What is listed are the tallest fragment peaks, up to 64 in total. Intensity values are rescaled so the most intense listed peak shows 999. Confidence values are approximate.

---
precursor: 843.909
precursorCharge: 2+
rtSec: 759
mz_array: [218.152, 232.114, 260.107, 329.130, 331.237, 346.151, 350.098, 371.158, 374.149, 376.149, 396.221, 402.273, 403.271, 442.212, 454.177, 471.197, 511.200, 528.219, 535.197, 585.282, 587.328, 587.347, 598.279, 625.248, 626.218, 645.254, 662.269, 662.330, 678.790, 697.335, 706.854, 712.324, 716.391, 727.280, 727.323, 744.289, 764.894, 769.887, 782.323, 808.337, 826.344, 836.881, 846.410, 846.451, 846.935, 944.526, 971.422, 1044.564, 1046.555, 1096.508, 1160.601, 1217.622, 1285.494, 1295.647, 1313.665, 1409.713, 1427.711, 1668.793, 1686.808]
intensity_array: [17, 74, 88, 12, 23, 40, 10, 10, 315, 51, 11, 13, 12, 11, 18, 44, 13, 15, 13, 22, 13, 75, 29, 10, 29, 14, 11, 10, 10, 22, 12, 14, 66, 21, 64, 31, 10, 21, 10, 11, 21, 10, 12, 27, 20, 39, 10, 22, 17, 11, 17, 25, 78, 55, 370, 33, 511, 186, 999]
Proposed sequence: C(cam)VNPGDTVQEGQALAK
Reliability: confident
Not ruled out: nothing close
Modified residues: carbamidomethylation on C1 | Chemical formula: C69H115N21O26S | Calculated monoisotopic mass: 1685.8043 Da | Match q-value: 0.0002 | Protein match: Biotin/lipoyl attachment domain-containing protein (Amuc_0203, B2UM98) | Cleavage: one end was not made by the enzyme
What each peak is:
precursor+	1686.808
y14+	1427.711
y13+	1313.665
b3+	374.149
b2+	260.107
y6+	587.347
a2+	232.114
y7+	716.391
y13-H2O+	1295.647
b4+	471.197
a3+	346.151
y14-H2O+	1409.713
b7+	744.289
b6-NH3+	626.218
internal-PGDTVQ	598.279
y3+	331.237
y10+	1044.564
b8-NH3+	826.344
b7-NH3+	727.280
b4-NH3+	454.177
y2+	218.152
b5+	528.219
y4+	402.273
b5-NH3+	511.200
b6-H2O+	625.248
b9+	971.422

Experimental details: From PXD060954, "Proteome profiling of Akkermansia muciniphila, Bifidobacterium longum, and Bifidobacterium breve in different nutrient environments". This one is from Akkermansia muciniphila ATCC BAA-835. Sample details: strain: ATCC BAA-835; treatment: monoculture; medium: BHI base medium; material: cell pellet; time: 24 h. Protease: trypsin. Which instrument? timsTOF Pro.